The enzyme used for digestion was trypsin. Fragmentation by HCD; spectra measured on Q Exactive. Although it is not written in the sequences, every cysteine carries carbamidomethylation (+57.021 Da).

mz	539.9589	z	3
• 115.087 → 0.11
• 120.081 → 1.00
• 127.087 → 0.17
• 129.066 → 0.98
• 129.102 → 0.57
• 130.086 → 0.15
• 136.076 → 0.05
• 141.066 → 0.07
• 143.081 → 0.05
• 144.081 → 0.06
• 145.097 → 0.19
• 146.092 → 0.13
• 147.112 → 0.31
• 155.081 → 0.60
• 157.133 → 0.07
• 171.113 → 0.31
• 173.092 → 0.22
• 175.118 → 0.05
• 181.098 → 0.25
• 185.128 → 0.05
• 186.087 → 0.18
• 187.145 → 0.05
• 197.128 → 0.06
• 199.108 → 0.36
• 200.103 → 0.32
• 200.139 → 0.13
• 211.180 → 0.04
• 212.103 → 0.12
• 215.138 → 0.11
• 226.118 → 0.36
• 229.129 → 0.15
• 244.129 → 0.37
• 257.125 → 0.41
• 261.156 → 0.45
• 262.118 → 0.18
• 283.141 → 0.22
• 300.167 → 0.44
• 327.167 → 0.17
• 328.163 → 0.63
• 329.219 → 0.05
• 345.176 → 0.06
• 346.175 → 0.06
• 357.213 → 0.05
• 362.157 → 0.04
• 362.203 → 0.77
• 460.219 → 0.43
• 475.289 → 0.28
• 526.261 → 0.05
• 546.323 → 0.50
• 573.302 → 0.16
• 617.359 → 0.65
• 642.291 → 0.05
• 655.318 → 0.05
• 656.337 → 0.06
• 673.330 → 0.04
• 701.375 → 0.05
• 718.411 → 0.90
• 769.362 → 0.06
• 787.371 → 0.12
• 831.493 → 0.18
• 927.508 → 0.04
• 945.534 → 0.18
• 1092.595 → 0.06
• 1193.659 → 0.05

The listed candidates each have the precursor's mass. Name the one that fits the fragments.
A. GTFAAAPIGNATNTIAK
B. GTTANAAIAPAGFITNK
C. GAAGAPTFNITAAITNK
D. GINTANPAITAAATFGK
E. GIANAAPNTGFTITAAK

Choice C, GAAGAPTFNITAAITNK. Tally of matched b and y ions: 3 for A, 4 for B, 18 for C, 2 for D and 3 for E.

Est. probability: 0.99
Matched peaks: 147.112 y1, 261.156 y2, 362.203 y3, 475.289 y4, 546.323 y5, 617.359 y6, 718.411 y7, 831.493 y8, 945.534 y9, 1092.595 y10, 1193.659 y11, 129.066 b2, 200.103 b3, 257.125 b4, 328.163 b5, 526.261 b7, 673.330 b8, 787.371 b9, 129.102 y1-H2O, 130.086 y1-NH3, 244.129 y2-NH3, 345.176 y3-NH3, 173.092 y3-NH3++, 701.375 y7-NH3, 655.318 b8-H2O, 769.362 b9-H2O, 229.129 a4, 300.167 a5, 115.087 internal-AA-CO, 143.081 internal-AA, 157.133 internal-AI-CO, 171.113 internal-PT-CO, 181.098 internal-PT-H2O, 185.128 internal-AI, 187.145 internal-IT-CO, 197.128 internal-IT-H2O, 199.108 internal-PT, 215.138 internal-IT, 226.118 internal-GAP, 262.118 internal-FN, 327.167 internal-GAPT, 346.175 internal-PTF, 357.213 internal-ITAA, 460.219 internal-PTFN, 573.302 internal-PTFNI, 120.081 imm F